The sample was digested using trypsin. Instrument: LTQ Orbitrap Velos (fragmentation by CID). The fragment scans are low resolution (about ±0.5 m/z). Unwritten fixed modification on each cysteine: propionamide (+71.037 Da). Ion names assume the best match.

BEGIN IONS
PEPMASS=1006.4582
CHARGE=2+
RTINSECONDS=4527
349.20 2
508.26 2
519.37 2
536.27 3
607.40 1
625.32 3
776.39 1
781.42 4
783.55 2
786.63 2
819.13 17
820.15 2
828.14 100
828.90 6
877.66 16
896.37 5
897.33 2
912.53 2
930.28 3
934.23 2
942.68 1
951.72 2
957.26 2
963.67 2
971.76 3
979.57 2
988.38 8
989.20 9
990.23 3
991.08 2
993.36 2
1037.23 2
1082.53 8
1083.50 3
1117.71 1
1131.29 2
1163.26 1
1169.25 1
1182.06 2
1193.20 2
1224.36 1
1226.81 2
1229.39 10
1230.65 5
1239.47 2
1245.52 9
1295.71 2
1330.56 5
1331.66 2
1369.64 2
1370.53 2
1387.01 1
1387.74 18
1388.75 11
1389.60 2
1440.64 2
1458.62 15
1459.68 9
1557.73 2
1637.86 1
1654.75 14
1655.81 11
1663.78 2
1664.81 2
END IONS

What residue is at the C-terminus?
Lysine [K].

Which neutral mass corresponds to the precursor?
The calculation (m/z − 1.00728) × 2 returns 2010.902 Da.

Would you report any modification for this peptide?
Nope.

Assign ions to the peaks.
349.20 = y3 +SDK, 519.37 = y5 +GL, 781.42 = y7 +MM, 896.37 = y8 +D, 1082.53 = y9 +W, 1229.39 = y10 +F, 1330.56 = y11 +T, 1387.74 = y12 +G, 1458.62 = y13 +A, 1654.75 = y15 +PV, 828.14 = y15²⁺, 877.66 = y16²⁺ +V, 625.32 = b6, 1663.78 = b15, 1369.64 = y12-H2O, 1440.64 = y13-H2O, 819.13 = y15-H2O²⁺, 536.27 = b5-H2O, 897.33 = y8 13C, 1083.50 = y9 13C, 1331.66 = y11 13C, 1388.75 = y12 13C, 1459.68 = y13 13C, 1655.81 = y15 13C, 1664.81 = b15 13C

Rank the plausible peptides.
EEVPVAGTFWDMMGLSDK
Confidence: 99%